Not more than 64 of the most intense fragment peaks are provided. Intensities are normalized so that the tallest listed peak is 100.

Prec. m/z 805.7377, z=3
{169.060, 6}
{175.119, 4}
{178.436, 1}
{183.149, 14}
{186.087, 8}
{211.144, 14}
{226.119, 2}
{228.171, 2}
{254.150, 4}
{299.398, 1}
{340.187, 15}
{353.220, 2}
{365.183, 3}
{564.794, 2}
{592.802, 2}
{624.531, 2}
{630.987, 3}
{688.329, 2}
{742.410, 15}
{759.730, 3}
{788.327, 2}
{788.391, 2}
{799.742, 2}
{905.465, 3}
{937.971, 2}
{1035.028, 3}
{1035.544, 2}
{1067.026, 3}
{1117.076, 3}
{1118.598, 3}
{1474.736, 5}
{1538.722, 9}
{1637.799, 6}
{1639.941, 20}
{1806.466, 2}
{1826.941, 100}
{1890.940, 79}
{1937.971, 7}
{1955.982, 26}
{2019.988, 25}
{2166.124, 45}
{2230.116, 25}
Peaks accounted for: 175.119 -> y1 +R | 688.329 -> y12²⁺ | 1538.722 -> y13 +Y | 1637.799 -> y14 +V | 1890.940 -> y16 +PK(fo) | 2019.988 -> y17 +E | 1067.026 -> y18²⁺ +L | 2230.116 -> y19 +P | 186.087 -> b2 +GQ | 1474.736 -> y13-CH4SO | 1826.941 -> y16-CH4SO | 1955.982 -> y17-CH4SO | 2166.124 -> y19-CH4SO | 169.060 -> b2-NH3 | 799.742 -> parent-H2O³⁺ | 340.187 -> PLE internal | 353.220 -> PK(fo)V internal
Putative peptide: GQPLEPK(fo)VYTM(ox)GPPREELSSR, probability 30%
Measured neutral mass: 2414.191 Da

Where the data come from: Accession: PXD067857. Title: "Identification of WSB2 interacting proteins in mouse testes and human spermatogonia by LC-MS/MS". Species listed for the study: Homo sapiens and Mus musculus. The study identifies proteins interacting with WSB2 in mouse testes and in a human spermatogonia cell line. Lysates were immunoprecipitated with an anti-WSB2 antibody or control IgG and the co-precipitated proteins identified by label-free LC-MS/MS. Recorded for this sample: material: spermatogonia cell line lysate; treatment: control IgG pull-down. Protease used: trypsin. Mass spectrometer used: Orbitrap Fusion Lumos. Where isotope peaks gave a fragment's charge, it was converted to its singly charged m/z.